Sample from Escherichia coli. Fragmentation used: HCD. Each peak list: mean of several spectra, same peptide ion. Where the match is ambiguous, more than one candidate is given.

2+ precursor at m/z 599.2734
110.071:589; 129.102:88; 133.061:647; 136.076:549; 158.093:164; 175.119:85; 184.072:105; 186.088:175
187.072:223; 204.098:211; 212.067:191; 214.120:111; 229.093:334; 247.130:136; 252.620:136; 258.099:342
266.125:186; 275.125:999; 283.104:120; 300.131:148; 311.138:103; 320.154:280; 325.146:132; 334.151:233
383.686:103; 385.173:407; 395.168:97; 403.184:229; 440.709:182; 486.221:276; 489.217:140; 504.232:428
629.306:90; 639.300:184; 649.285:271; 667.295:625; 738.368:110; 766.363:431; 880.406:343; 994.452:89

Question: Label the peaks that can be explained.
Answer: 133.061 (y1) | 204.098 (y2) | 275.125 (b2) | 403.184 (b3) | 504.232 (b4) | 667.295 (b5) | 334.151 (b5^2+) | 766.363 (b6) | 383.686 (b6^2+) | 880.406 (b7) | 440.709 (b7^2+) | 994.452 (b8) | 186.088 (y2-18) | 187.072 (y2-17) | 300.131 (y3-18) | 385.173 (b3-18) | 486.221 (b4-18) | 649.285 (b5-18) | 325.146 (b5-18^2+) | 489.217 (b8-17^2+) | 247.130 (a2) | 639.300 (a5) | 738.368 (a6) | 214.120 (internal VN) | 229.093 (internal NN) | 266.125 (internal HQ) | 110.071 (imm(H)) | 136.076 (imm(Y))

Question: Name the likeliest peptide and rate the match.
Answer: {"HHQTYVNNAN": 0.99}

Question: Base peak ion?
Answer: Ion b2 is the peak at m/z 275.125: the first 2 residues (HH), charge 1+.

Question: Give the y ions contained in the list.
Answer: y1 and y2.

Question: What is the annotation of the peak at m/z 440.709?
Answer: The peak at m/z 440.709 is the ion b7^2+, which here means the first 7 residues (HHQTYVN), charge 2+.